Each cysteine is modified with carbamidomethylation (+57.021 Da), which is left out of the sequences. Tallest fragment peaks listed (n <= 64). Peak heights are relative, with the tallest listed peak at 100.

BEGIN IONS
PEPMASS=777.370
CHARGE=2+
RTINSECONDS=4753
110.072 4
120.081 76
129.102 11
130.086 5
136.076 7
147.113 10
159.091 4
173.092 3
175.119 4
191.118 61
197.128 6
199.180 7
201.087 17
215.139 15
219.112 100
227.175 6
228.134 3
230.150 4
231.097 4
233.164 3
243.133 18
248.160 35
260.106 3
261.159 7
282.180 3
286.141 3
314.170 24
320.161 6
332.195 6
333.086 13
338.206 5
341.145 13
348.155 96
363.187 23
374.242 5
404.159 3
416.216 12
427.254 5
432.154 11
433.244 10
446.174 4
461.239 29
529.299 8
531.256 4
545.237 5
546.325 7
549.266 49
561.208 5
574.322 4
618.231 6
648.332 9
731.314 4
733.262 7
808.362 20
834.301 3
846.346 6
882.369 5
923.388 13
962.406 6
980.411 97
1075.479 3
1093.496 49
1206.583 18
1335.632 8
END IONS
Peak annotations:
* 147.113 = y1 +K
* 248.160 = y2 +T
* 363.187 = y3 +D
* 549.266 = y4 +W
* 648.332 = y5 +V
* 808.362 = y6 +C
* 923.388 = y7 +D
* 980.411 = y8 +G
* 1093.496 = y9 +L
* 1206.583 = y10 +L
* 1335.632 = y11 +E
* 219.112 = b2 +FA
* 348.155 = b3 +E
* 461.239 = b4 +L
* 574.322 = b5 +L
* 129.102 = y1-H2O
* 130.086 = y1-NH3
* 230.150 = y2-H2O
* 531.256 = y4-H2O
* 962.406 = y8-H2O
* 1075.479 = y9-H2O
* 191.118 = a2
* 320.161 = a3
* 433.244 = a4
* 546.325 = a5
* 173.092 = AE-CO internal
* 199.180 = LL-CO internal
* 201.087 = AE internal
* 215.139 = EL-CO internal
* 227.175 = LL internal
* 243.133 = EL internal
* 260.106 = CV internal
* 286.141 = LGD internal
* 314.170 = AEL internal
* 333.086 = GDC internal
* 427.254 = AELL internal
* 432.154 = GDCV internal
* 561.208 = DCVW internal
* 120.081 = Imm-F
* 159.091 = Imm-W
Putative peptide: FAELLGDCVWDTK
Certainty: near certain
Formula: C70H104N16O22S | Matched intensity: 87% | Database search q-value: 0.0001 | Measured neutral mass: 1552.725 Da | Order taken from the database: F1-A2

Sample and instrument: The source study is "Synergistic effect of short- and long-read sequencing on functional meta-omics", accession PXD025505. Sample conditions: organism: human gut metagenome; material: feces; clinical group: healthy; extract: protein fraction from sequential DNA/RNA/protein extraction, in-gel tryptic digest. The enzyme used for digestion was trypsin. Data were collected on Q Exactive HF.